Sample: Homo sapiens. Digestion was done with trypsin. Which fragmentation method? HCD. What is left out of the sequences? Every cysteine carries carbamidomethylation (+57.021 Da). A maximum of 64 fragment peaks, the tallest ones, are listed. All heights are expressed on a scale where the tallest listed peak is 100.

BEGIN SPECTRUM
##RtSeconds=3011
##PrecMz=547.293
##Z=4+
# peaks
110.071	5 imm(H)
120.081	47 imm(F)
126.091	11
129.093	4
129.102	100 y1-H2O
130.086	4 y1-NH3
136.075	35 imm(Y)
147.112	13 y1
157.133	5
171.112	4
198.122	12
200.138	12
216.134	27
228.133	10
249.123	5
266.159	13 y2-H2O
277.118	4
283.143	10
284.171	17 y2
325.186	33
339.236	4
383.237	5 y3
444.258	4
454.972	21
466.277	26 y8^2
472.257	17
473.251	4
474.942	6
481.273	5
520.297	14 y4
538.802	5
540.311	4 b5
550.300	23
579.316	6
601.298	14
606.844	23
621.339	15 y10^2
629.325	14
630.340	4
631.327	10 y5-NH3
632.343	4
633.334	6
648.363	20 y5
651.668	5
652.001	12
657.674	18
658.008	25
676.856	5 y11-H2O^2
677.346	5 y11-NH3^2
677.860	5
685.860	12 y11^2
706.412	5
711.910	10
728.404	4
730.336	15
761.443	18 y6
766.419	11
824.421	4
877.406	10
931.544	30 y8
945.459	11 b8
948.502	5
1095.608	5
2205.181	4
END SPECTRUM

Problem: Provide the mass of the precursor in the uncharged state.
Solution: Subtract 1.00728 from the m/z and multiply the result by 4: 2185.143 Da.

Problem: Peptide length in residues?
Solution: The peptide is 18 residues long.

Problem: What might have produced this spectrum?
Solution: {"(ac)-SKPGKFEEFYGLLQHVHK": 0.90}

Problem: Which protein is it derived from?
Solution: Partitioning defective 6 homolog beta (PARD6B, Q9BYG5), residues 35 to 52.